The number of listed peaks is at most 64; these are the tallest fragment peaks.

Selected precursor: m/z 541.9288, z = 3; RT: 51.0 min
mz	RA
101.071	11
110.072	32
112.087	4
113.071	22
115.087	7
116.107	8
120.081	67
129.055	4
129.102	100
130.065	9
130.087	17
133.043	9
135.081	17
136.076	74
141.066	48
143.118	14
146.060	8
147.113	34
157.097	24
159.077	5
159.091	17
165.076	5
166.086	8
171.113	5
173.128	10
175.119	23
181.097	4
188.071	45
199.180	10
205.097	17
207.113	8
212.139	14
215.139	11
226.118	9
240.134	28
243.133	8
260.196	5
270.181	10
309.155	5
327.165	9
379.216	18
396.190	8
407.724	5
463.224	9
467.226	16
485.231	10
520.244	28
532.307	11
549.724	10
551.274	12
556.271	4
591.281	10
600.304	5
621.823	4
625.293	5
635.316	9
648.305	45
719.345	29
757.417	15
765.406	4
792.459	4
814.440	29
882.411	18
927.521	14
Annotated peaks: y1 (175.119) | y5 (463.224) | y6 (520.244) | y7 (591.281) | y8 (648.305) | y9 (719.345) | y10 (882.411) | b1 (141.066) | b2 (240.134) | b3 (327.165) | b5 (485.231) | b6 (556.271) | b3-H2O (309.155) | b4-H2O (396.190) | b5-H2O (467.226) | b7-H2O (625.293) | a1 (113.071) | a2 (212.139) | imm(R-NH3) (112.087) | imm(Y) (136.076)
Leading candidate: (+43.01)-PVSSAASVYAGAGGSGSR
Conf.: almost certain, 99%
Other contenders: -
Share of listed intensity explained: 38%
Neutral mass: 1622.765 Da

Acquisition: Sample organism: Homo sapiens. Proteolysis: trypsin. Peptide fragmentation: HCD.